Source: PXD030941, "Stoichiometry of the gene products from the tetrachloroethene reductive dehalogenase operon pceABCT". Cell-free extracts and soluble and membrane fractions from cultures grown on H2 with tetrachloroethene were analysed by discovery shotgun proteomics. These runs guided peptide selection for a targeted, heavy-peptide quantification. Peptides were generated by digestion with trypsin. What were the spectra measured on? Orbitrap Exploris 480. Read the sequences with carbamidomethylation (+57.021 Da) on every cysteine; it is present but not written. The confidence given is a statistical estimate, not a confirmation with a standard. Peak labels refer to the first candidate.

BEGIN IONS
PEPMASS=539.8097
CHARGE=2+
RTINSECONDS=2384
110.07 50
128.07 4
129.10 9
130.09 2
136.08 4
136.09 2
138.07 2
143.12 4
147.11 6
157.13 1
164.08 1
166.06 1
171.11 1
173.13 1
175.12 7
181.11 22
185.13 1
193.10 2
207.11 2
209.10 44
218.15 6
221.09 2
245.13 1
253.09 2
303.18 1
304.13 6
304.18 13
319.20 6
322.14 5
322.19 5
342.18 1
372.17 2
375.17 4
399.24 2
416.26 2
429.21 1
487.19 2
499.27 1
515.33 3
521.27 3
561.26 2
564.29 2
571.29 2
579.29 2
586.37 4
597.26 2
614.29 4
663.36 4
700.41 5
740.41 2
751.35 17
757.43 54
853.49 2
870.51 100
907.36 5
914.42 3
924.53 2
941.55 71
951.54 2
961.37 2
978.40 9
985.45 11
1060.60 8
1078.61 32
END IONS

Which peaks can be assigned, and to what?
ion	m/z
y(1)+	175.12
y(2)+	303.18
y(3)+	416.26
y(4)+	515.33
y(5)+	586.37
y(6)+	700.41
y(7)+	757.43
y(8)+	870.51
y(9)+	941.55
b(2)+	209.10
b(3)+	322.19
b(6)+	564.29
b(7)+	663.36
y(3)-NH3+	399.24
y(7)-NH3+	740.41
y(8)-NH3+	853.49
y(9)-NH3+	924.53
b(3)-H2O+	304.18
a(2)+	181.11
precursor+	1078.61
int IG-CO	143.12
int AI-CO	157.13
int IG	171.11
int AI	185.13
int GNAV	342.18
imm. H	110.07

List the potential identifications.
HAIGNAVIQR, near certain